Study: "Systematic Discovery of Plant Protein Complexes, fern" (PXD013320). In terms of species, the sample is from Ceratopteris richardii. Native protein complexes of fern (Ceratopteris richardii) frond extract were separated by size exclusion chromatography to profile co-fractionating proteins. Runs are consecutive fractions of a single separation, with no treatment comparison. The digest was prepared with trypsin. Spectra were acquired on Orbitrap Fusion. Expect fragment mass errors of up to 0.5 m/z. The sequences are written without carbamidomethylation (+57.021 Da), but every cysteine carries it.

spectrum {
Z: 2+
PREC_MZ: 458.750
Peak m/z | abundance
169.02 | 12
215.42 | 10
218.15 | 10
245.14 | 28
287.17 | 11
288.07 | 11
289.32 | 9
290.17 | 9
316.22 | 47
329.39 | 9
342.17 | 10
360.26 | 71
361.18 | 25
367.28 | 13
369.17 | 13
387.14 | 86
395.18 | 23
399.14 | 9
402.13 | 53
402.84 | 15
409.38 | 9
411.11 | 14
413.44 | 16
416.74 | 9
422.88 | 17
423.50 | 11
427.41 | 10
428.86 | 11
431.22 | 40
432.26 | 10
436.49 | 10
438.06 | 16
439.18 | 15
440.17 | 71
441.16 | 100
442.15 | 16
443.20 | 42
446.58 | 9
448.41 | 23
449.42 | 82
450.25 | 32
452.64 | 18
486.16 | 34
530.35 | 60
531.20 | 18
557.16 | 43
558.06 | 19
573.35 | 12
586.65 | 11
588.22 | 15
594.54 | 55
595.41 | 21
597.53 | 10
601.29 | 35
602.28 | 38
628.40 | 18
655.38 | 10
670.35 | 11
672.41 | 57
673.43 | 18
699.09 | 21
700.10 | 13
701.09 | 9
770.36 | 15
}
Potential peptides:
#1 [Acetyl]-AMAAVAAAAK - near certain, 99%
Calculated mass: 915.4848 Da; Backbone bonds with an ion: 9 of 9; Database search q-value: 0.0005; From protein: Uncharacterized protein (KP509_01G069000, A0A8T2VLQ6); Species: Ceratopteris richardii; Observed mass: 915.485 Da; Order not shown by the fragments: none
Peak identities: 387.14 [b(4)] | 449.42 [precursor-H2O^2+] | 360.26 [y(4)] | 530.35 [y(6)] | 672.41 [y(8)] | 402.13 [y(9)^2+] | 316.22 [b(3)] | 557.16 [b(6)] | 431.22 [y(5)] | 601.29 [y(7)] | 486.16 [b(5)] | 245.14 [b(2)] | 361.18 [y(4) iso1] | 558.06 [b(6) iso1] | 628.40 [b(7)] | 673.43 [y(8) iso1] | 531.20 [y(6) iso1] | 770.36 [b(9)] | 369.17 [b(4)-H2O] | 218.15 [y(2)] | 432.26 [y(5) iso1] | 342.17 [y(4)-H2O]